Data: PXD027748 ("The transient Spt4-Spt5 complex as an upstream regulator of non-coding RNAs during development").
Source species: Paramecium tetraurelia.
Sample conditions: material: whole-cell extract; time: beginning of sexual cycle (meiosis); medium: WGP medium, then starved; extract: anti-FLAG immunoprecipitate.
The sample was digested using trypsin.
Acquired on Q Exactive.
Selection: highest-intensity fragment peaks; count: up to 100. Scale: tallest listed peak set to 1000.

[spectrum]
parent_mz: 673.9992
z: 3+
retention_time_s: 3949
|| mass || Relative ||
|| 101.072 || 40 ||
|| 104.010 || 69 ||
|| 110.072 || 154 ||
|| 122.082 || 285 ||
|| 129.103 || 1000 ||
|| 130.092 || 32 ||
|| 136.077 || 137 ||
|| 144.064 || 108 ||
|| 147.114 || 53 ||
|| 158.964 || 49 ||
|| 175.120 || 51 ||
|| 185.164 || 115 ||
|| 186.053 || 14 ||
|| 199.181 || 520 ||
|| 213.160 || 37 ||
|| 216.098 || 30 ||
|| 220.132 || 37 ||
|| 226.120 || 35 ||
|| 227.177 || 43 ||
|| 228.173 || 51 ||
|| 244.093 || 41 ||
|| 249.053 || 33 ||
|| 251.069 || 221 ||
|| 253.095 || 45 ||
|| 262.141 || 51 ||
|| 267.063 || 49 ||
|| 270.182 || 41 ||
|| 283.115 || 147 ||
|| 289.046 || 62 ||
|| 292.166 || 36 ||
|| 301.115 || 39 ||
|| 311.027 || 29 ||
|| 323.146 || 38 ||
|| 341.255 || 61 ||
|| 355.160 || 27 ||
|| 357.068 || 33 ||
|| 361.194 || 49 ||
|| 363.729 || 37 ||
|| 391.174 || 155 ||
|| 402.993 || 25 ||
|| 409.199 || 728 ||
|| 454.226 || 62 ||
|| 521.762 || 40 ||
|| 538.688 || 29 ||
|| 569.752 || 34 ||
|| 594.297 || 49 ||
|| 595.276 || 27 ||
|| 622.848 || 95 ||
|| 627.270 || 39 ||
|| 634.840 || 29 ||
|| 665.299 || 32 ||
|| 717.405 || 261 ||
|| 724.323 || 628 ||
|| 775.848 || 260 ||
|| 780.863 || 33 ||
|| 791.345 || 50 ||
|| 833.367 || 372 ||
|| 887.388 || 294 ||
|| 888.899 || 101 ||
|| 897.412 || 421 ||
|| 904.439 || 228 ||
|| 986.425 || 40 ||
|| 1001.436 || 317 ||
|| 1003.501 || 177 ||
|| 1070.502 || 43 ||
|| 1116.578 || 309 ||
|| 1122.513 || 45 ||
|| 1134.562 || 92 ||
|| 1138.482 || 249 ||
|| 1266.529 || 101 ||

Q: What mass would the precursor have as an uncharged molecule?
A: 2018.976 Da [(m/z − 1.00728) × 3].

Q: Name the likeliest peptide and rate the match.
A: LIKDGQVQHNYPYCWR
P(correct): 99%

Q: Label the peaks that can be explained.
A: [(101.072, "imm(Q)"), (110.072, "imm(H)"), (136.077, "imm(Y)"), (175.120, "y1"), (199.181, "a2"), (227.177, "b2"), (301.115, "internal DGQ"), (361.194, "y2"), (569.752, "y8++"), (627.270, "y4"), (724.323, "y5"), (775.848, "y12++"), (833.367, "y13++"), (887.388, "y6"), (888.899, "y14-NH3++"), (897.412, "y14++"), (1001.436, "y7"), (1116.578, "b10-NH3"), (1138.482, "y8"), (1266.529, "y9")]

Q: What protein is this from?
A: isoleucine--tRNA ligase (GSPATT00012890001, A0D2Y8), residues 391 to 406; the same sequence is also encoded elsewhere (other genes: 1).

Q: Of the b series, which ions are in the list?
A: b2.

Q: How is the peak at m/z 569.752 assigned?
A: The signal at m/z 569.752 is annotated y8++: the last 8 residues (HNYPYCWR), charge 2+.